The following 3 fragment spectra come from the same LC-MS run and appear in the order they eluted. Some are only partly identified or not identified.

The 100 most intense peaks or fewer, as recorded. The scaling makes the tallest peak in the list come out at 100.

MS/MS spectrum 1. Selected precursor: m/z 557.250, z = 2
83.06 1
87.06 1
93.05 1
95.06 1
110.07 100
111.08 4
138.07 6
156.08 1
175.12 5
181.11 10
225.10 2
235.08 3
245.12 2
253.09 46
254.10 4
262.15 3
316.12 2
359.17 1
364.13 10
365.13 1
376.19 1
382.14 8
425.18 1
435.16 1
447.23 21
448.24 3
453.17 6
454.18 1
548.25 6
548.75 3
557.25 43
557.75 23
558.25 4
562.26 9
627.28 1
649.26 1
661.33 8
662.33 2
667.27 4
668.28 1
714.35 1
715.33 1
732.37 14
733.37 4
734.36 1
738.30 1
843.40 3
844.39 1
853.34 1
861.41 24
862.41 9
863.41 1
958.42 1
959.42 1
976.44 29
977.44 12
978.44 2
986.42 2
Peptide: no confident match
Observed mass: 1112.485 Da

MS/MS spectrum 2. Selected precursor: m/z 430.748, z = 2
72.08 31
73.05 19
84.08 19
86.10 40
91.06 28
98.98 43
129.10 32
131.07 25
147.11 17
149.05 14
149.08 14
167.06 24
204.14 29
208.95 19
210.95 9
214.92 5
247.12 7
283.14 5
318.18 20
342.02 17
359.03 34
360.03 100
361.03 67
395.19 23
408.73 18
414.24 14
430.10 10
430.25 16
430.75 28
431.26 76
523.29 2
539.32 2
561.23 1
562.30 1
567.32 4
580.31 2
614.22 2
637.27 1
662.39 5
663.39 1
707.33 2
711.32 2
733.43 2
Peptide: none found
Observed mass: 859.481 Da

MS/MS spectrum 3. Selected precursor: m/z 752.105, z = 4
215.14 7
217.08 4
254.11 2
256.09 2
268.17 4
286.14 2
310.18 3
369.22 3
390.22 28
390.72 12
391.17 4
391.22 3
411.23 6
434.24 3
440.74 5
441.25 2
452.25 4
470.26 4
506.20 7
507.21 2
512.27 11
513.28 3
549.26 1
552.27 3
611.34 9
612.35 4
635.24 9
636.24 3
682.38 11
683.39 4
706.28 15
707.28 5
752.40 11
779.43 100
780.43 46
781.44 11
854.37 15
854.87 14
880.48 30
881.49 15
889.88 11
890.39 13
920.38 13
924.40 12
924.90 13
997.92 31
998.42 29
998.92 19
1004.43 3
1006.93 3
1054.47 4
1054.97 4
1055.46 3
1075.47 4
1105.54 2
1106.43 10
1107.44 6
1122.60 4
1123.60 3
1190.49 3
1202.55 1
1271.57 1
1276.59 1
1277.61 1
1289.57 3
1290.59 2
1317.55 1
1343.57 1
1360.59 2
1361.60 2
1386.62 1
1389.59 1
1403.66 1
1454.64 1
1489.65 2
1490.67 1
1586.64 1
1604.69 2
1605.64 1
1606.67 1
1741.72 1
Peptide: unassigned
Observed mass: 3004.391 Da

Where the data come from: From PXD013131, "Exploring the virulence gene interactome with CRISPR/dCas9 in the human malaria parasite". The sample derives from Plasmodium falciparum 3D7. Sample details: strain: 3D7. Protein digestion was performed with trypsin. Run on Q Exactive HF-X, fragmented with HCD.